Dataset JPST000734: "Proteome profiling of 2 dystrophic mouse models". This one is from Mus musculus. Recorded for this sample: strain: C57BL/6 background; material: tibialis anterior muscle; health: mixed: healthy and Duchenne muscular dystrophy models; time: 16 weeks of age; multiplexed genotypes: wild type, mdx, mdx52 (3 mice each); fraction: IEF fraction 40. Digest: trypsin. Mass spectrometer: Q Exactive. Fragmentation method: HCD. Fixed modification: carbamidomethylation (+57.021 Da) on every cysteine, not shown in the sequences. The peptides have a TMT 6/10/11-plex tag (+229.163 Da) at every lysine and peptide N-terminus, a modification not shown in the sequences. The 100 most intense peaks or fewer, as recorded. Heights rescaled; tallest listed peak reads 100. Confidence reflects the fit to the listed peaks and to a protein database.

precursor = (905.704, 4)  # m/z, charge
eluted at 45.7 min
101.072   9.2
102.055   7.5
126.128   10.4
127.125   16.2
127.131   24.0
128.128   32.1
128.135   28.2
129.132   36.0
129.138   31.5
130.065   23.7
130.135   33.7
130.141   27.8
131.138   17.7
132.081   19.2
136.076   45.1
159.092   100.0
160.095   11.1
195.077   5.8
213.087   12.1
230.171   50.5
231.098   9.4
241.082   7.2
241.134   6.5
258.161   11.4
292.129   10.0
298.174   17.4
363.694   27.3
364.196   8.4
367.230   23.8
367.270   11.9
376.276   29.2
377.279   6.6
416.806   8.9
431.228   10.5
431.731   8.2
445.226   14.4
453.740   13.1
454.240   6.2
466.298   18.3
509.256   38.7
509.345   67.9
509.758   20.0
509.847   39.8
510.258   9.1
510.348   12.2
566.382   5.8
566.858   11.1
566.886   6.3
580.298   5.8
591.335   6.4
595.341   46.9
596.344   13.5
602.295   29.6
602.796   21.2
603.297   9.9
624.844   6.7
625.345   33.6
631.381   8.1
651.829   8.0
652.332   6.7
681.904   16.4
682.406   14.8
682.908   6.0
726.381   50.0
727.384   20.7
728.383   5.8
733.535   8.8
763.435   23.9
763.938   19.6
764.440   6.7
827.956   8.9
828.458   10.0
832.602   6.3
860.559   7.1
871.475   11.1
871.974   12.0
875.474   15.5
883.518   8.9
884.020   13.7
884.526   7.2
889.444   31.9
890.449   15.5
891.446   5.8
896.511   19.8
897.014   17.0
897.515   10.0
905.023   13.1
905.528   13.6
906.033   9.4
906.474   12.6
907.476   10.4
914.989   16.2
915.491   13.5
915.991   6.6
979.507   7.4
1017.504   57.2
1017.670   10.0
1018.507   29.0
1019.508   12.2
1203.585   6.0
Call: HVEMYQWVETEESSEYTEDGQVKK with an M+1 precursor
Reliability: 0.99
Modifications: only the fixed ones
Molecular formula: C151[13C]12H247N34[15N]3O53S
Intensity explained: 81%
Cleavages seen: 20 of 23
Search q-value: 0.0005
Species: Mus musculus
Peak identities:
101.07 immonium Q
102.06 immonium E
126.13 reporter
127.13 reporter
127.13 reporter
128.13 reporter
128.14 reporter
129.13 reporter
129.14 reporter
130.14 reporter
130.14 reporter
131.14 reporter
136.08 immonium Y
159.09 immonium W
160.10 immonium W iso1
213.09 int ET-H2O
230.17 whole tag
231.10 int ET
292.13 int YQ
298.17 b3^2
363.69 b4^2
364.20 b4^2 iso1
367.23 b1
367.27 y2^2
376.28 y1
377.28 y1 iso1
416.81 y3^2
445.23 b5^2
466.30 b2
509.26 b6^2
509.35 y5^2
509.76 b6^2 iso1
509.85 y5^2 iso1
510.26 b6^2 iso2
510.35 y5^2 iso2
566.86 y6^2
595.34 b3
596.34 b3 iso1
602.30 b7^2
602.80 b7^2 iso1
603.30 b7^2 iso2
631.38 y7^2
651.83 b8^2
652.33 b8^2 iso1
681.90 y8^2
682.41 y8^2 iso1
682.91 y8^2 iso2
726.38 b4
727.38 b4 iso1
728.38 b4 iso2
733.54 y2
763.44 y9^2
763.94 y9^2 iso1
764.44 y9^2 iso2
827.96 y10^2
828.46 y10^2 iso1
832.60 y3
871.48 y11^2
871.97 y11^2 iso1
889.44 b5
890.45 b5 iso1
891.45 b5 iso2
914.99 y12^2
915.49 y12^2 iso1
915.99 y12^2 iso2
979.51 y13^2
1017.50 b6
1018.51 b6 iso1
1019.51 b6 iso2
1203.59 b7